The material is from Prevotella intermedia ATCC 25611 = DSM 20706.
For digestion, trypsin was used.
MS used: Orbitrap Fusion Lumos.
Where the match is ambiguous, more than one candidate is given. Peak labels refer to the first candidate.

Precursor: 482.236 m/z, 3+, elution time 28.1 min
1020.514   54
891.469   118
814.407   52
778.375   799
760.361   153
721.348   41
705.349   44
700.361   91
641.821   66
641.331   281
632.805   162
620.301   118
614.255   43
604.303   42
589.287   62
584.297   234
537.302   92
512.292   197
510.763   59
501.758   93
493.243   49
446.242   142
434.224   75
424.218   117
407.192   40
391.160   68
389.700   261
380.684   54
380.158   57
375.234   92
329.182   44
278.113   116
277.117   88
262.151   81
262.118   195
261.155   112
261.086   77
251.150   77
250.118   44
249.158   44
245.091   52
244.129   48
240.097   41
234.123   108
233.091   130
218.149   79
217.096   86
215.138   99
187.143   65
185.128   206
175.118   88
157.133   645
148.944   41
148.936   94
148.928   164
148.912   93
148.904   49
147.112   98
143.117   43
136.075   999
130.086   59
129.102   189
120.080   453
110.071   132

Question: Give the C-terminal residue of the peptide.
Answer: Arginine [R].

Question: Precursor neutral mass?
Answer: Applying (m/z − 1.00728) × 3 yields 1443.686 Da.

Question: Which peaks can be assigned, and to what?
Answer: 175.118 y1 | 262.151 y2 | 375.234 y3 | 512.292 y4 | 641.331 y5 | 389.700 y6(2+) | 891.469 y7 | 446.242 y7(2+) | 1020.514 y8 | 510.763 y8(2+) | 584.297 y9(2+) | 278.113 b2 | 501.758 y8-18(2+) | 632.805 y10-17(2+) | 261.086 b2-17 | 250.118 a2 | 234.123 int NF-28 | 251.150 int IH | 262.118 int NF | 277.117 int FE | 391.160 int NFE | 110.071 imm H | 120.080 imm F | 136.075 imm Y

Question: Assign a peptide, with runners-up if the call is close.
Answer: YNFEIHEHISR
Confidence: 99%
Probably mixed in: ALGTWSEAK, 2+, precursor 481.75. Ions: 147.112 y1 | 185.128 b2 | 218.149 y2 | 434.224 y4 | 620.301 y5 | 721.348 y6 | 778.375 y7